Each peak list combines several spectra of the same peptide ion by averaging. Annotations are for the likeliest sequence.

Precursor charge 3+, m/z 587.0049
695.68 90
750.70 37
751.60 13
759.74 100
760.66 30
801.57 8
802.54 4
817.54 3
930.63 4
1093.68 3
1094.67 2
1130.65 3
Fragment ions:
mz,ion
695.68,y12++
750.70,b13++
759.74,y13++
801.57,y7
802.54,y7 iso1
930.63,y8
1093.68,y9
1094.67,y9 iso1
Suggested sequence: LQKPAKYEEVALEIK (90%)
Modified residues: none
Calculated monoisotopic mass: 1757.9927 Da
Explained intensity: 84%
Order not fixed by the main ion series: L1-Q2, P4-K6, E9-E13, I14-K15

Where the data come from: This sample is of Plasmodium falciparum origin. Fragmentation used: CID. Low-resolution MS/MS; allow 0.5 m/z on fragment masses.